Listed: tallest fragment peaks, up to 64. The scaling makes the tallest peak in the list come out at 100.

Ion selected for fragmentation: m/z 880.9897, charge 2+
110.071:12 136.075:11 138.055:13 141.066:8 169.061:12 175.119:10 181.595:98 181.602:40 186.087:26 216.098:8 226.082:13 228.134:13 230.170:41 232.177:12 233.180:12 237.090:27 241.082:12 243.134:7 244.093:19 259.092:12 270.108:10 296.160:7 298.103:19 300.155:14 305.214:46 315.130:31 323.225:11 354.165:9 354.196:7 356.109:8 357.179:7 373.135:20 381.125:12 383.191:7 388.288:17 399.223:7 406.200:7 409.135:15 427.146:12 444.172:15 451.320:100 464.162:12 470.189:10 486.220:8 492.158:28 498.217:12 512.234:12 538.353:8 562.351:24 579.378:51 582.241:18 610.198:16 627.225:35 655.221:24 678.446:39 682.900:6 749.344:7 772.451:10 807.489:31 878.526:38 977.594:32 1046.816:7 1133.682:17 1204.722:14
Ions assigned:
- 451.320: y1
- 579.378: y2
- 678.446: y3
- 807.489: y4
- 878.526: y5
- 977.594: y6
- 1133.682: y8
- 1204.722: y9
- 186.087: b2
- 315.130: b3
- 444.172: b4
- 562.351: y2-NH3
- 169.061: b2-NH3
- 298.103: b3-NH3
- 427.146: b4-NH3
- 228.134: int. AGV
- 300.155: int. VAE
- 357.179: int. EVQ
- 373.135: int. NEE
- 399.223: int. VVAE
- 486.220: int. NEEL
- 305.214: whole tag
Peptide: ANEELAGVVAEVQK(tmtpro)
Confidence: very strong, 99%
Mods: a TMTpro tag on K14; Chemical formula: C70[13C]7H130N18[15N]2O26; Monoisotopic mass: 1759.9641 Da; Mass error: +0.4 ppm; Bonds covered: 11 of 13; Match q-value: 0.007; From protein: Arginase-1 (Arg1, Q61176); Residues: 76-89; Measured neutral mass: 1759.965 Da; Order not fixed by the main ion series: A1-N2, G7-V8

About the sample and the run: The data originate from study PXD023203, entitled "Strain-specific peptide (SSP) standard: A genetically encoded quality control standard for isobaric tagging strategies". This sample is of Mus musculus origin. The sample: material: liver; mixed channels: liver from 8 mouse strains (129S1/SvImJ, A/J, C57BL/6J, CAST/EiJ, NOD/ShiLtJ, NZO/HlLtJ, PWK/PhJ, WSB/EiJ). Protease: trypsin. Acquired on Orbitrap Eclipse with HCD.